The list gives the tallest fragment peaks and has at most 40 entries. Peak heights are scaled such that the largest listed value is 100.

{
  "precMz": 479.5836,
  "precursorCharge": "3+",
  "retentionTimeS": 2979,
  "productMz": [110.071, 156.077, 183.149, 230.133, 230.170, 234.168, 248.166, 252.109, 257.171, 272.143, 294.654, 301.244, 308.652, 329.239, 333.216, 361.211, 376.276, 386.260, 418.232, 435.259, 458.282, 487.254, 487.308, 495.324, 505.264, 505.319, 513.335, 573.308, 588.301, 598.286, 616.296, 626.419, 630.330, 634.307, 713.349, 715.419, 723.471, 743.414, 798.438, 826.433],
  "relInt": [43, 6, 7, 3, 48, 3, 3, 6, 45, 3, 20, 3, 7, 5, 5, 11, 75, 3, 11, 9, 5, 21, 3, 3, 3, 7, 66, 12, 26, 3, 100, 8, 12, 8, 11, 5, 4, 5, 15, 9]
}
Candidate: [TMT6plex]-MGS[Phospho]EPIHK[TMT6plex], 0.99
Chemical formula: C54[13C]8H104N13[15N]2O19PS; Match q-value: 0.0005; Species: Plasmodium falciparum; Precursor neutral mass: 1435.729 Da; Residues whose order the peaks leave open: S3-E4
Ions assigned:
110.071: imm. H
230.170: whole tag
257.171: y2++
333.216: a1+
361.211: b1+
376.276: y1+
418.232: b2+
487.254: b3-H3PO4+
495.324: y2-H2O+
513.335: y2+
616.296: b4-H3PO4+
626.419: y3+
713.349: b5-H3PO4+
723.471: y4+
826.433: b6-H3PO4+

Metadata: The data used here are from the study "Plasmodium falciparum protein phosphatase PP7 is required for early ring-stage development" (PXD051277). Taxon: Plasmodium falciparum 3D7. Conditions of this sample: strain: 3D7 DiCre PP7-HA:loxP; material: schizonts (saponin-lysed parasite pellet); medium: RPMI 1640 with Albumax II in human erythrocytes; extract: SMOAC phosphopeptide enrichment, basic reversed-phase fractionation; tmt channels: vehicle (DMSO) vs rapamycin-induced PP7 disruption, 5 each; fraction: fraction 4. The protease here was trypsin. Recorded with HCD fragmentation (instrument: Orbitrap Eclipse).